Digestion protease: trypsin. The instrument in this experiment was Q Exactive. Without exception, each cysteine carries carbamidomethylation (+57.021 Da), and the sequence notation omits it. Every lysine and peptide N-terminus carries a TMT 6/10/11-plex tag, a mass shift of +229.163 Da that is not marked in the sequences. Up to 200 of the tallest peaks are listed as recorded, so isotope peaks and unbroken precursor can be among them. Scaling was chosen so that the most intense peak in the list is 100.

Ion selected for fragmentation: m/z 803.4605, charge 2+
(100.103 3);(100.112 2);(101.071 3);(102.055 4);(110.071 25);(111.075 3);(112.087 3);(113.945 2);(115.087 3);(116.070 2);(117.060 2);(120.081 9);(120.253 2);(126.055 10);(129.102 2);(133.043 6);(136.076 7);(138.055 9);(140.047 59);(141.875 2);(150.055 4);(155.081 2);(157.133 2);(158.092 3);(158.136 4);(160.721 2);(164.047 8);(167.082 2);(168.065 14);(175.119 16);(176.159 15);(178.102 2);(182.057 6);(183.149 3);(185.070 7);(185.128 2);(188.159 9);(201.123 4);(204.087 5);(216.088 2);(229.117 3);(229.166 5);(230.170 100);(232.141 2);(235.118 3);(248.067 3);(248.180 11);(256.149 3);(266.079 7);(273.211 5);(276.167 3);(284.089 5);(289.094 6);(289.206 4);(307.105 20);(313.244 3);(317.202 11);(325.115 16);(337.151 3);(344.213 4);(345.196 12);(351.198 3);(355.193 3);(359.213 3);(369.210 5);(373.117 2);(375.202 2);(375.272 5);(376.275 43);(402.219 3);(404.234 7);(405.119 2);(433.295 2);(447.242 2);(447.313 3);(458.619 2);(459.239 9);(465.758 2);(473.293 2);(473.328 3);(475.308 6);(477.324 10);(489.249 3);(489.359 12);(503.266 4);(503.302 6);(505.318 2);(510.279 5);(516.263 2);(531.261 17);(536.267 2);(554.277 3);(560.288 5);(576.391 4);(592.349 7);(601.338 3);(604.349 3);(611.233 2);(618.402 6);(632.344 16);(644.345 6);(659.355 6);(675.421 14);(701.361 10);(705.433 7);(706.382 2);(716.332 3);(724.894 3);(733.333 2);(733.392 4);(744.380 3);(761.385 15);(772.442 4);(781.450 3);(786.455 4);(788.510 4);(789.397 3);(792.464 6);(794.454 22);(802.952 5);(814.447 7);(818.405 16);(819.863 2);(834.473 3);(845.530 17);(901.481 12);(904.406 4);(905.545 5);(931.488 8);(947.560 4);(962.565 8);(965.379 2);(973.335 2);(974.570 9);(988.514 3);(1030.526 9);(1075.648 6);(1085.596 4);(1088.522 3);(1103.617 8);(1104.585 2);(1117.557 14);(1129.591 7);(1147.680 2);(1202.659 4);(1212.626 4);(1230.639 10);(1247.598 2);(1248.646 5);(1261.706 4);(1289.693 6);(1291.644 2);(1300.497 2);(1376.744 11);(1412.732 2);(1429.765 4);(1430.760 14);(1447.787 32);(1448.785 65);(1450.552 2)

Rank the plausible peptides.
DGELGLSEVTK - near certain, 99%

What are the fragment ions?
y1	376.275
y2	477.324
y3	576.391
y4	705.433
y5	792.464
y6	905.545
y7	962.565
y8	1075.648
y10	1261.706
b1	345.196
b2	402.219
b3	531.261
b4	644.345
b5	701.361
b6	814.447
b7	901.481
b8	1030.526
b9	1129.591
b10	1230.639
b10-H2O	1212.626
a1	317.202
a3	503.266
a6	786.455
precursor-H2O(2+)	794.454
imm(E)	102.055
cleaved tag	230.170

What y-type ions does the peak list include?
y1, y2, y3, y4, y5, y6, y7, y8 and y10.

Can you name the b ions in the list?
b1, b2, b3, b4, b5, b6, b7, b8, b9 and b10.

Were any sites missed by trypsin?
Count: 0.

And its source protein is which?
Phosphoinositide phospholipase C (NEMVEDRAFT_v1g114299, A7SDH9), residues 68 to 78.